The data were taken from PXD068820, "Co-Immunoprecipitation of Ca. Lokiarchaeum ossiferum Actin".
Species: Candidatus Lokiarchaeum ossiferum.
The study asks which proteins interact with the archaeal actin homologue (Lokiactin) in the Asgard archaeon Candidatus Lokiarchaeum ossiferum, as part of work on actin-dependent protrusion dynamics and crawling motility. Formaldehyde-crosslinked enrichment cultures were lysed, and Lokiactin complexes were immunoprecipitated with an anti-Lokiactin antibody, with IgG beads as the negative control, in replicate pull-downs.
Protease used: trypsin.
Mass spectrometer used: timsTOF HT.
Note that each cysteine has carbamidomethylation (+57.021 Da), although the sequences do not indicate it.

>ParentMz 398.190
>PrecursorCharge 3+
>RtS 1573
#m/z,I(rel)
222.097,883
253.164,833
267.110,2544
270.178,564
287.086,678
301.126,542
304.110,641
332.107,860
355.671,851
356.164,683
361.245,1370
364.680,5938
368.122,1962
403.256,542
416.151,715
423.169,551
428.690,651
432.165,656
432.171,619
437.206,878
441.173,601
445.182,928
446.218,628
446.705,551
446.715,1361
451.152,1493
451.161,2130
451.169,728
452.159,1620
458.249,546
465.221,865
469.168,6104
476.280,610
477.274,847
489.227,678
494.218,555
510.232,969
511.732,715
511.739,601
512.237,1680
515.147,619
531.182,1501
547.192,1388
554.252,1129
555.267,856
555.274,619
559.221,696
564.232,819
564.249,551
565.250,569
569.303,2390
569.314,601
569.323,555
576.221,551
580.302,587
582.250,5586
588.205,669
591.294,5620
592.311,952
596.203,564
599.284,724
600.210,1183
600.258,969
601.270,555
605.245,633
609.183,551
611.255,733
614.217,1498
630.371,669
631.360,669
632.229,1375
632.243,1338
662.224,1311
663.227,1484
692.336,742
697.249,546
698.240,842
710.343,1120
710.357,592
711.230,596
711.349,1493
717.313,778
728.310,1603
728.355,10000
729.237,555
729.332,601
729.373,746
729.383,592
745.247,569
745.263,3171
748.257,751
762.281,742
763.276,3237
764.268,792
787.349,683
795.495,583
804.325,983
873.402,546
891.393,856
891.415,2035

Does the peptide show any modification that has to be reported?
No modifications to list.

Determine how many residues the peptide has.
The peptide has 10 residues.

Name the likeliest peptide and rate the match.
GIMYHDDTIK
Confidence in the match: 95%

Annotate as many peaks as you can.
m/z 332.107: internal-DDT
m/z 355.671: y6-H2O++
m/z 356.164: y6-NH3++
m/z 361.245: y3
m/z 364.680: y6++
m/z 368.122: internal-HDD
m/z 432.171: internal-MYH
m/z 437.206: y7-H2O++
m/z 446.218: y7++
m/z 465.221: b4
m/z 469.168: internal-HDDT
m/z 476.280: y4
m/z 511.732: y8++
m/z 531.182: internal-YHDD
m/z 591.294: y5
m/z 710.343: y6-H2O
m/z 717.313: b6
m/z 728.355: y6
m/z 873.402: y7-H2O
m/z 891.415: y7

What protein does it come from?
Solute-binding protein family 5 domain-containing protein (NEF87_000722, A0ABY6HPX9), residues 345 to 354.

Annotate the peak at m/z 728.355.
The m/z 728.355 peak is y6, meaning the last 6 residues (HDDTIK), charge 1+.